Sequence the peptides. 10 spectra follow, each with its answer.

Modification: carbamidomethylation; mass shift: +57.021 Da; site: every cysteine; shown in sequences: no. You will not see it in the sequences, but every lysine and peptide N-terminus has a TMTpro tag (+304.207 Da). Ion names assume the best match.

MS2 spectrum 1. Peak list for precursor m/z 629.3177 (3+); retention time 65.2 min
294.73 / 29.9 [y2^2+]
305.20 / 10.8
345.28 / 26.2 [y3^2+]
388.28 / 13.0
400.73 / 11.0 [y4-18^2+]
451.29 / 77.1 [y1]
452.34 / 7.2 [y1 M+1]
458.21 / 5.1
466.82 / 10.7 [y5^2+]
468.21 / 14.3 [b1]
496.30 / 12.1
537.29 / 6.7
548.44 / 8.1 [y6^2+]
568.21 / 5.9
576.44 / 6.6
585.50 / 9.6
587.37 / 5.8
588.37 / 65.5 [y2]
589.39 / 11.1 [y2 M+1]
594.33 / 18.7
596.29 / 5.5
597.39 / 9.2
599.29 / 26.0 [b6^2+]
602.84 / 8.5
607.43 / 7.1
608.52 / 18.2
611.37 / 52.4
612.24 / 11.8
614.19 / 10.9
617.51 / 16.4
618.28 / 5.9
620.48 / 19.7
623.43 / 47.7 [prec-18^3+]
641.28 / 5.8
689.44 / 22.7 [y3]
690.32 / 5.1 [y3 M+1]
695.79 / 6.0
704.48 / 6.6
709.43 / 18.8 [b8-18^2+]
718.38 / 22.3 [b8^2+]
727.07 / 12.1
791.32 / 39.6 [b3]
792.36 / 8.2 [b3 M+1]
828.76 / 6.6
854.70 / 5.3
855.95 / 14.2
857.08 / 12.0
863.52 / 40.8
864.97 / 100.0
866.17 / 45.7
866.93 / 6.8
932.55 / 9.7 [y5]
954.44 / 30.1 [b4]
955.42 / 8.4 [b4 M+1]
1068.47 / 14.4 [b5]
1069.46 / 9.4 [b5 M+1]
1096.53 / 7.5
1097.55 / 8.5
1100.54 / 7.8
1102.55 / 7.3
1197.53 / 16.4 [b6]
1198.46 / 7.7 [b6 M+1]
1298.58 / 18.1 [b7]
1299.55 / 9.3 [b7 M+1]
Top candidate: YCYYNETHK, probability 0.99

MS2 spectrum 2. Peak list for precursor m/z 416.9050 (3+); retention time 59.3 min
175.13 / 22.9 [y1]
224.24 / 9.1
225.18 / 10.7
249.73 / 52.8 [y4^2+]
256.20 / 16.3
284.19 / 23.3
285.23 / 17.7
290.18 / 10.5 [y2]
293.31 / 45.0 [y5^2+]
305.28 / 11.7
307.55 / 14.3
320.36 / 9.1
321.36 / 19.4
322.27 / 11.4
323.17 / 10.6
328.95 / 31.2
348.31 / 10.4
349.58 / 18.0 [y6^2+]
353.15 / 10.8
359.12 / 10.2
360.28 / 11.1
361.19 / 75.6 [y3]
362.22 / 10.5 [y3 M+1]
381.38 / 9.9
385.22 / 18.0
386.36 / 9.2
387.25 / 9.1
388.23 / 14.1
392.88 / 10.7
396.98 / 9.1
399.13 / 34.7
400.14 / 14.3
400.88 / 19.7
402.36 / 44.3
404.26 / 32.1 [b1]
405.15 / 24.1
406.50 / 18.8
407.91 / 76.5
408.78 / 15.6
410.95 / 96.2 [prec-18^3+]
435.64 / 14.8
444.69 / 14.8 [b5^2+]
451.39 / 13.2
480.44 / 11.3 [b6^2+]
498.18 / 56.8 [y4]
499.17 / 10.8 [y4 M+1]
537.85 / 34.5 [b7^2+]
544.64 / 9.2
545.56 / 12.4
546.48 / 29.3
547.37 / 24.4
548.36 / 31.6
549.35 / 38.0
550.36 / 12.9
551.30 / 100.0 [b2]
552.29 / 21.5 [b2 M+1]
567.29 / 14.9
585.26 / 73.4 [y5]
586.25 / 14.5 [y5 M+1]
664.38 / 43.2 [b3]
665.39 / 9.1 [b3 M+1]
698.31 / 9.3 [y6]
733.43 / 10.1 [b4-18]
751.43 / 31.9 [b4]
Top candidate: VFLSHADR, probability 0.99

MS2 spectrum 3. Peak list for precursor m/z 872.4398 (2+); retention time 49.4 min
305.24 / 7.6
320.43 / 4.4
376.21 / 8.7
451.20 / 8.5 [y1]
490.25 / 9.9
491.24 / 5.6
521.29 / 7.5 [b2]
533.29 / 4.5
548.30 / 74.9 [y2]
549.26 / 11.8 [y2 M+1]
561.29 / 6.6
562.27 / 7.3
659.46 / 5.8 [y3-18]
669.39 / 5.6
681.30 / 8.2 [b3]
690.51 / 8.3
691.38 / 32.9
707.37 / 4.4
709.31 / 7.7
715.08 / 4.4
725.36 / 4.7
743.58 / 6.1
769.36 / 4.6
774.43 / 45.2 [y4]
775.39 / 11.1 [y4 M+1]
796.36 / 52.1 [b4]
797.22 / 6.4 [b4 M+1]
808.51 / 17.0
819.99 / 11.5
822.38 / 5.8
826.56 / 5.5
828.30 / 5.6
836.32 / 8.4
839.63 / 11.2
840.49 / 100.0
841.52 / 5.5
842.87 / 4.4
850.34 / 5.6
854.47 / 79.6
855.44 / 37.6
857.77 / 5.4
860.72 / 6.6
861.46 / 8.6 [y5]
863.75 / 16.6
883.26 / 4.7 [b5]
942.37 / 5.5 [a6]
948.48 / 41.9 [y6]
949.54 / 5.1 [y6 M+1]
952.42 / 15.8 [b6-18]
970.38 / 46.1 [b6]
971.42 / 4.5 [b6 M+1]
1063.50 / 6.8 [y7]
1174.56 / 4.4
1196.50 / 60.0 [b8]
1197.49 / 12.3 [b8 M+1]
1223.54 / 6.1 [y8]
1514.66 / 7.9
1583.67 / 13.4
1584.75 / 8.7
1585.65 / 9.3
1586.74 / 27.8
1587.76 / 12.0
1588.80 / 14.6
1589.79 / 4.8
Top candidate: SECDSSPEPK, probability 0.99

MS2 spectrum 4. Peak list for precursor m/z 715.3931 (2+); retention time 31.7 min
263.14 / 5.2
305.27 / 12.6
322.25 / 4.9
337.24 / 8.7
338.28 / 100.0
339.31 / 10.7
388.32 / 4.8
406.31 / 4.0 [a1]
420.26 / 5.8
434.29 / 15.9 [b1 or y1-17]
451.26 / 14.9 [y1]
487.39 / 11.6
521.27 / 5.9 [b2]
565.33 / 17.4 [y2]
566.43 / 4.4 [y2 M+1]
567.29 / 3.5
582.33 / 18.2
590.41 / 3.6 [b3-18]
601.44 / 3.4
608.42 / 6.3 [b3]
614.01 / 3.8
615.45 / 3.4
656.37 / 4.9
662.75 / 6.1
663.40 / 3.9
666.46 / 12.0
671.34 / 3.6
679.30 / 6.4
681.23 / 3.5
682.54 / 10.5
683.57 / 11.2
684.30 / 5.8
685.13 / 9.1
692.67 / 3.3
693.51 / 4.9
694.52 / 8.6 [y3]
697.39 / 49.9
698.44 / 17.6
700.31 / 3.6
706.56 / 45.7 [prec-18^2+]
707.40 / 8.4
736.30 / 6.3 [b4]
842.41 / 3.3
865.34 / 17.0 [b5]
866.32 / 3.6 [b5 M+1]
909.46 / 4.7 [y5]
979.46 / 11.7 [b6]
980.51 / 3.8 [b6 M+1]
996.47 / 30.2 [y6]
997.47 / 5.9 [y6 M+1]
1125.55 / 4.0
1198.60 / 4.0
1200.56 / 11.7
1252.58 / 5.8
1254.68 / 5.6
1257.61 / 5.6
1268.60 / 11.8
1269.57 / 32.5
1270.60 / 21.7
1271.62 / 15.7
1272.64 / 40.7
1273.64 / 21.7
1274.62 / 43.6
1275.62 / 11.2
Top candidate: ESSQENK, probability 0.99

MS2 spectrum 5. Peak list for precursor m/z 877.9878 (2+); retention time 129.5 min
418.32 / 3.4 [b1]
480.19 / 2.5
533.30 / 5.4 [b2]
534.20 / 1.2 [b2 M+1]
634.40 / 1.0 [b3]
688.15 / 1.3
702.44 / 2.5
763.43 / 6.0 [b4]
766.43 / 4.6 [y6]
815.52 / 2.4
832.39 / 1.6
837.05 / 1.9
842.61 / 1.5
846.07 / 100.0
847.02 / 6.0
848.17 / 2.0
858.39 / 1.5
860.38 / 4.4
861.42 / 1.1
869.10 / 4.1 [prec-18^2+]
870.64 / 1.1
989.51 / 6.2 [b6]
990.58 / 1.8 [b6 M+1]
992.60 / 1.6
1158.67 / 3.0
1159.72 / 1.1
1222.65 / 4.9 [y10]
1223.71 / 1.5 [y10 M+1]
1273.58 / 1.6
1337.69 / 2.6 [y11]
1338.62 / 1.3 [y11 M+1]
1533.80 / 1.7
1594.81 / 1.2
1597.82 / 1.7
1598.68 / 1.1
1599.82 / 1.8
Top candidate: IDTEILPSLFM[Oxidation]R, probability 0.90

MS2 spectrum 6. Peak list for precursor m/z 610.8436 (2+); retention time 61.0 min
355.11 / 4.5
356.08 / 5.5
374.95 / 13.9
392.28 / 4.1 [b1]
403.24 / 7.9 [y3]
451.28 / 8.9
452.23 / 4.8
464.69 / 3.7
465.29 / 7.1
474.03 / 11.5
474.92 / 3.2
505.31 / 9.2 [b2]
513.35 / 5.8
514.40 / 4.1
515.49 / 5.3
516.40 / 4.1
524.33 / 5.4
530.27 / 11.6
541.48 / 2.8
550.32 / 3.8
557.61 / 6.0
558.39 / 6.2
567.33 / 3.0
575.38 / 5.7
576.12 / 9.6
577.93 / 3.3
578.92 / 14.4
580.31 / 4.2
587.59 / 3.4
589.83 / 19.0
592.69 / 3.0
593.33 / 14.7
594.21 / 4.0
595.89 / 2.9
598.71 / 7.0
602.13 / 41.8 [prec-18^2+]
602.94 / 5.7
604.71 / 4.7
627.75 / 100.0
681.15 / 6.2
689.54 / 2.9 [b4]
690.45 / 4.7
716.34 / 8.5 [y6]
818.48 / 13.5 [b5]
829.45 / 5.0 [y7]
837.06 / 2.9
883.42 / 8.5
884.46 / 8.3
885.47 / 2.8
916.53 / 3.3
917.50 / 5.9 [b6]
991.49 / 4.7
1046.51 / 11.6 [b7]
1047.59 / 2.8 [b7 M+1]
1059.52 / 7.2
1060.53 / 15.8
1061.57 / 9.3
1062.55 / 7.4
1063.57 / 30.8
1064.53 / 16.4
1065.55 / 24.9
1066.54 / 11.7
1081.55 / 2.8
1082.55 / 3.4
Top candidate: SLPSEVER, probability 0.90

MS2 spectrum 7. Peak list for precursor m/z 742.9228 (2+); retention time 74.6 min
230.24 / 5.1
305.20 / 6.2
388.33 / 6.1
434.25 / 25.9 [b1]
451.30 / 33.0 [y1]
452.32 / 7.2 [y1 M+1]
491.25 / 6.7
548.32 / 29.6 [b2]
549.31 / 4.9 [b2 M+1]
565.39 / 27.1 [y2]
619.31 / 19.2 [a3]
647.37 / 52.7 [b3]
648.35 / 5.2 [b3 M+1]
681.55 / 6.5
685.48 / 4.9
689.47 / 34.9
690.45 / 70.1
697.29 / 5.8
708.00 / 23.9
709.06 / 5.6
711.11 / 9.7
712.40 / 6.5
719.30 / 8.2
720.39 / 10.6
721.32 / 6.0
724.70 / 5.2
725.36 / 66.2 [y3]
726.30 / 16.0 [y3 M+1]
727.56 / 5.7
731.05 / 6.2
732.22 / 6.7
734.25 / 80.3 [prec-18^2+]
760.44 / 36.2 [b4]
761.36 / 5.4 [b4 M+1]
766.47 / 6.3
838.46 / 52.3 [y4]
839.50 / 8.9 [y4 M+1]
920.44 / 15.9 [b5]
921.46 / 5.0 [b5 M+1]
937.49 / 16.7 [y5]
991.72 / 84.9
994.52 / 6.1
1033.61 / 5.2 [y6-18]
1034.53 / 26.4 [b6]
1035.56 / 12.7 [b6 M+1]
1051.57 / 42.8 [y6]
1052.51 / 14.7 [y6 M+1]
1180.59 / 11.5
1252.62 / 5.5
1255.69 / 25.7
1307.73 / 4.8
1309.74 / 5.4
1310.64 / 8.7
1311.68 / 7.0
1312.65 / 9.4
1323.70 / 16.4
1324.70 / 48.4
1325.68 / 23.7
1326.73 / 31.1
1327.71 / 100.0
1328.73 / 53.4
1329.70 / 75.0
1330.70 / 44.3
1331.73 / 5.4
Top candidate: ENVLCNK, probability 0.99

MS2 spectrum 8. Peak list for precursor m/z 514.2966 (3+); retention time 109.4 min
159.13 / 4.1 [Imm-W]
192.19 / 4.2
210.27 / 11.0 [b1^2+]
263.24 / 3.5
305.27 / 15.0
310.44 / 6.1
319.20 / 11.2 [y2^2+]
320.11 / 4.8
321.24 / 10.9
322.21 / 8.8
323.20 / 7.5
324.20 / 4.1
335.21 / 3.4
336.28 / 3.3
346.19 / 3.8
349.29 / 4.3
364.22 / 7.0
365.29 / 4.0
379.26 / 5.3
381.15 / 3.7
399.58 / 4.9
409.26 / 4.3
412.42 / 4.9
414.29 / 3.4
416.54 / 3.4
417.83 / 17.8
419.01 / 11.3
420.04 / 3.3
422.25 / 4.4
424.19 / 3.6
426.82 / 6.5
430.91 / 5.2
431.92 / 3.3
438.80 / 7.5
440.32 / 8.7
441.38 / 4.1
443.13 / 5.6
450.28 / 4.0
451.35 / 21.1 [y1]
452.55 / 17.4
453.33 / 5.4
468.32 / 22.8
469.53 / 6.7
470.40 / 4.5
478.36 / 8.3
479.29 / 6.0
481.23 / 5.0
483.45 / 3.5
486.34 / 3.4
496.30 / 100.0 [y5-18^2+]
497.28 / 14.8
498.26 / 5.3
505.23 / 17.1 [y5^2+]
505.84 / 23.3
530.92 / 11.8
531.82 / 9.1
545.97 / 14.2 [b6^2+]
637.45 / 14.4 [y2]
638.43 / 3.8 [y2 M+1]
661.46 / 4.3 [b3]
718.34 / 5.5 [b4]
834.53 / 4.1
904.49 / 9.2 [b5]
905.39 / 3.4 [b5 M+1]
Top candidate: NLEGWWK, probability 0.99

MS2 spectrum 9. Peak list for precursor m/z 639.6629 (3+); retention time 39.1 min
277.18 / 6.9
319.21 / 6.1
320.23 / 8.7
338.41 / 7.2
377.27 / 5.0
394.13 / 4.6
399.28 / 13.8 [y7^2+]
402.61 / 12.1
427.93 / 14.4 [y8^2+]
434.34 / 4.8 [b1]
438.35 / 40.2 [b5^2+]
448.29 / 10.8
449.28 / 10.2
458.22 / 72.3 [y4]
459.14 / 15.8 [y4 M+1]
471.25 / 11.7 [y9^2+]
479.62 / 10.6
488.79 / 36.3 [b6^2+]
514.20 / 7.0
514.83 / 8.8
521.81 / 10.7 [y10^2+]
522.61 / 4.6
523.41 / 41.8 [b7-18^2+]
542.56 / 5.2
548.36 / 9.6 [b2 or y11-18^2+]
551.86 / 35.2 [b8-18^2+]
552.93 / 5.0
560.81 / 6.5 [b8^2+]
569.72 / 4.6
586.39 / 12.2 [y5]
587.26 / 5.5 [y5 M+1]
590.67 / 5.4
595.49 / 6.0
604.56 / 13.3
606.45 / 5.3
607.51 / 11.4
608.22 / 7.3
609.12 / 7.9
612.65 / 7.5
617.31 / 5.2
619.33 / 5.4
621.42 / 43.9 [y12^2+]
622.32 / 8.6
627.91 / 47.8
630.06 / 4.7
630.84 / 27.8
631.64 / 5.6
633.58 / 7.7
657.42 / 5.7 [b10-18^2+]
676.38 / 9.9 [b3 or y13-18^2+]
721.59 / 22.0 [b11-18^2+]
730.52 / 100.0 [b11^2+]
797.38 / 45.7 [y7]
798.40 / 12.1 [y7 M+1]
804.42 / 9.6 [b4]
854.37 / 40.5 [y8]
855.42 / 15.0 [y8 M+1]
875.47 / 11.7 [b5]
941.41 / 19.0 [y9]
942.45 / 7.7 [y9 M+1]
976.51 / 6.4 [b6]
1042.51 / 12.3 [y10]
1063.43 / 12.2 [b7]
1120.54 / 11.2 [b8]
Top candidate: ENQQATSGPNQPSVR, probability 0.99

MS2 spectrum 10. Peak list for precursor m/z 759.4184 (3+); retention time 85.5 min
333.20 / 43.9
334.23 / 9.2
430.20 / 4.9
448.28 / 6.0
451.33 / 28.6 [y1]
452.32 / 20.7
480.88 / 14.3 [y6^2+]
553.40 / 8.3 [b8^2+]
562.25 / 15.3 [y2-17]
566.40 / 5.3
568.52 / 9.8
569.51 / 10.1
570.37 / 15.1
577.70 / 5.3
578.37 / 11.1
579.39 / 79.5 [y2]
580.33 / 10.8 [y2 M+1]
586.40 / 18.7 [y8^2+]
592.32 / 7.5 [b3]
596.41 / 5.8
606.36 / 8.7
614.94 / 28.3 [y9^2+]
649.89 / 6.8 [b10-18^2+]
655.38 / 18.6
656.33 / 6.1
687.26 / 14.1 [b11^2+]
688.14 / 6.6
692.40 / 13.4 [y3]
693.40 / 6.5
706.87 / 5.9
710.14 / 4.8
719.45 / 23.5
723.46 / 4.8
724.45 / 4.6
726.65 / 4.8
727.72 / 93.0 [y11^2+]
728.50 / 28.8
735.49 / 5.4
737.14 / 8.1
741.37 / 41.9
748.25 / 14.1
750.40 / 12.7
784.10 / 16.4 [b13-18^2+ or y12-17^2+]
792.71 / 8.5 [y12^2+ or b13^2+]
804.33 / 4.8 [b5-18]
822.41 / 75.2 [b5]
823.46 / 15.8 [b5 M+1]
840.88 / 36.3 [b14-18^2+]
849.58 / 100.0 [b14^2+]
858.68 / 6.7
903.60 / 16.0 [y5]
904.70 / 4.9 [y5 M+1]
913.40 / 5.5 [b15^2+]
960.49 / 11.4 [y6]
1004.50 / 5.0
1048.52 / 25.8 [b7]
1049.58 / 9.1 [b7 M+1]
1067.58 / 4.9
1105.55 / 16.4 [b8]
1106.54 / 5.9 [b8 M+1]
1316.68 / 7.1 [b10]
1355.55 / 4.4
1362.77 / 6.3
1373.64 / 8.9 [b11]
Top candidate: SSITEPEGPNGPNIQK, probability 0.99

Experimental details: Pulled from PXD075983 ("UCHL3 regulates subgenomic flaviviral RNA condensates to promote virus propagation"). The sample was taken from Homo sapiens. The study asks which host proteins associate with Zika virus subgenomic flaviviral RNA (sfRNA) during infection. HEK293 cells expressing a BoxB-tagged sfRNA or a control RNA motif together with the BASU biotin ligase were infected with Zika virus or mock-infected, and biotinylated proteins were captured on streptavidin and quantified by isobaric-labelled LC-MS/MS. Sample details: strain: HEK293; material: streptavidin pulldown of cell lysate; extract: biotinylated proteins (BASU proximity labelling, streptavidin enrichment); mixed conditions: ZIKV sfRNA-BoxB or control RNA motif, Zika virus or mock infection. Proteins were digested with trypsin. Data were collected with CID fragmentation on Q Exactive HF. MS2 resolution: low (0.5 m/z tolerance).